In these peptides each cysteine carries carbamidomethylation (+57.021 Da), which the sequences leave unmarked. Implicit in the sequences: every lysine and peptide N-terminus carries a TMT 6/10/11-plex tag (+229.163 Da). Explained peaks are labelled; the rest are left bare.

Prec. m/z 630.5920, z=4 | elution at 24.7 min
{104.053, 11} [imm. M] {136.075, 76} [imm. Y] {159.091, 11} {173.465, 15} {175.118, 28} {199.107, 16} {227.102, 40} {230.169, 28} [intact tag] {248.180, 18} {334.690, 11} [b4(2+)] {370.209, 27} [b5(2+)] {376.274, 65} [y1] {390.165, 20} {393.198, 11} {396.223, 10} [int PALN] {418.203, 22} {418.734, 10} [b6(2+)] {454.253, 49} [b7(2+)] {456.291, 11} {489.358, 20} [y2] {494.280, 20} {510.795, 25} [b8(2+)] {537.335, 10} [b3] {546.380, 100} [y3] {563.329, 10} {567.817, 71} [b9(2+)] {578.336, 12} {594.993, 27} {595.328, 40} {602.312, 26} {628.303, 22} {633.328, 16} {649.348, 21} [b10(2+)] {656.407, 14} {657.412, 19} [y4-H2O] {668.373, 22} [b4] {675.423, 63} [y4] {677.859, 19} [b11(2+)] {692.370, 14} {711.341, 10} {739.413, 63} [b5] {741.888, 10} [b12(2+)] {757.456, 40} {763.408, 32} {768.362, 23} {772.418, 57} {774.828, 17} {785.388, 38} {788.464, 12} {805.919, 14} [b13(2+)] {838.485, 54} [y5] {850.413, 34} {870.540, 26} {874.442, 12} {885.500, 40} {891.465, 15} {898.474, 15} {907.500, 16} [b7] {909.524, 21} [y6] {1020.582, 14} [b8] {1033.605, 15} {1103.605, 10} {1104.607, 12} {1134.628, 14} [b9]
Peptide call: IHGMAPALNYGQQAYEGLK
Reliability: 99%
Modifications: only the fixed ones
Precursor error: -0.8 ppm
Intensity explained: 52%
Bond coverage: 16 of 18
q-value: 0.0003

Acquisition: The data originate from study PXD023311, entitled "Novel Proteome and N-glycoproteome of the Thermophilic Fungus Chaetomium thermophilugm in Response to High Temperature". The sample was obtained from Thermochaetoides thermophila. Sample conditions: strain: CGMCC 3.17990; material: mycelium; medium: CCM medium; time: 3 days growth; temperature: 30, 50 and 55 °C mixed in one TMT set; fraction: 17. Proteins were cut into peptides with trypsin. These are HCD spectra acquired on Q Exactive Plus.